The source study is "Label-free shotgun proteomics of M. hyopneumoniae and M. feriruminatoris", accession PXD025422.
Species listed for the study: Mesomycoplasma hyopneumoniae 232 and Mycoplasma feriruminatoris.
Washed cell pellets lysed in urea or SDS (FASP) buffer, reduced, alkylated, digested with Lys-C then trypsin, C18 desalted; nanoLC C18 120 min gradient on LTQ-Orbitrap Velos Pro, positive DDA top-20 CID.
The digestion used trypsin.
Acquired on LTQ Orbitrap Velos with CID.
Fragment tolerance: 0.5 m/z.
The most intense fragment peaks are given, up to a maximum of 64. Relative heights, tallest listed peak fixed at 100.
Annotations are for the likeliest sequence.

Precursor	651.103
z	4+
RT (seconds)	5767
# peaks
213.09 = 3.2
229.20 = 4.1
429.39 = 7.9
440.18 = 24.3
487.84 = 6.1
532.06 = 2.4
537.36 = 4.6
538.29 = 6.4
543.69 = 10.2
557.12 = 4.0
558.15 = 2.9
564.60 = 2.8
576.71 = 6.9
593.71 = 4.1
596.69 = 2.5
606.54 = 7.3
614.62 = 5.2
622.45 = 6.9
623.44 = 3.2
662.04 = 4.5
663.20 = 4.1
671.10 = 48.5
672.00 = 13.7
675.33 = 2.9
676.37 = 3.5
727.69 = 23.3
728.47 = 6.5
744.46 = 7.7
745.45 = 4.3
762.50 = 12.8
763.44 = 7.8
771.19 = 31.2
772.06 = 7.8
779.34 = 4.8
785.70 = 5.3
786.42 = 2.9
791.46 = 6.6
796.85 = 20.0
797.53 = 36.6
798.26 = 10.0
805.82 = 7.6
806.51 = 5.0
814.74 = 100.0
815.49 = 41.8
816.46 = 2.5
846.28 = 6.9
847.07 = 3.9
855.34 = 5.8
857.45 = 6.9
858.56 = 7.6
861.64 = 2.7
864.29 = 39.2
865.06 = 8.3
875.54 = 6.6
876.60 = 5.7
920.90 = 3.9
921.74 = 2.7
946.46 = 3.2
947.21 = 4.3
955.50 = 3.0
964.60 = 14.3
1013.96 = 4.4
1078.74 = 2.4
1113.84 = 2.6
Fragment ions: y11++ (671.10); y12++ (727.69); y13++ (771.19); y14++ (814.74); y14+++ (543.69); y15++ (864.29); y21+++ (797.53); b2 (213.09); b6 (675.33); b7 (762.50); b8 (875.54); b8-H2O (857.45); b7 isotope (763.44)
Rank 1: VIFSEVSLVSSLENIQNQQNKPK
How sure: near certain, 99%
Modified residues: none | Bonds covered: 8 of 22 | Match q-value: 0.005 | Source protein: DUF2714 domain-containing protein (mhp481, Q600H4) | Organism: Mesomycoplasma hyopneumoniae | Observed mass: 2600.383 Da